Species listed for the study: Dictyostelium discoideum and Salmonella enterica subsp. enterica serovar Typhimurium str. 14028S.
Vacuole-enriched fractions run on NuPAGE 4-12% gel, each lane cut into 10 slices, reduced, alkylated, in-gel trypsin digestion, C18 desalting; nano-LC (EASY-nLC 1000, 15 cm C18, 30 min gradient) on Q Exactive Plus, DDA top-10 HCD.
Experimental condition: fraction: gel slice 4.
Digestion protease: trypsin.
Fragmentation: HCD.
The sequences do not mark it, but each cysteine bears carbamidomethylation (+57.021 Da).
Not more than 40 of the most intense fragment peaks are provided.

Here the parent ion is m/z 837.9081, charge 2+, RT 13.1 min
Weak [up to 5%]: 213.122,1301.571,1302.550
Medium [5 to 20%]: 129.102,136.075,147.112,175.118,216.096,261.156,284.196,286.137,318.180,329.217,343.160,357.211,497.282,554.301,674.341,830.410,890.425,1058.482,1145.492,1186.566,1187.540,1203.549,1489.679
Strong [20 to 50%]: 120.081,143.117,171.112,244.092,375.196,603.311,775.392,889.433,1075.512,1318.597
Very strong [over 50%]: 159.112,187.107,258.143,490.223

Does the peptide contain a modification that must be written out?
No modifications to list.

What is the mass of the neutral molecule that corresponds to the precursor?
Taking the proton mass 1.00728 off the m/z and then multiplying by 2 gives 1673.802 Da.

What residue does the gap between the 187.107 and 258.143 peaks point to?
They sit 71.036 apart, and that matches alanine (A) (residue mass 71.037).

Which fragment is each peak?
258.143 → b3
187.107 → b2
159.112 → a2
490.223 → y4
889.433 → y8
143.117 → int VA-CO
1075.512 → y9
1318.597 → y11
375.196 → y3
171.112 → int VA
775.392 → y7
244.092 → int DQ
603.311 → y5
286.137 → int AVD
674.341 → y6
129.102 → y1-H2O
1058.482 → y9-NH3
147.112 → y1
261.156 → y2
357.211 → b4
329.217 → a4
216.096 → int NT
343.160 → int VDQ
1301.571 → y11-NH3

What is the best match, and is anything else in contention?
SVAVDQWNTAIDNNK [confident]

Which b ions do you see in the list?
b2, b3 and b4.

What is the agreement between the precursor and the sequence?
Compared with the calculated m/z (837.9077), the error amounts to +0.4 ppm.

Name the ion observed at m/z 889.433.
That peak, m/z 889.433, is y8: the last 8 residues (NTAIDNNK), charge 1+.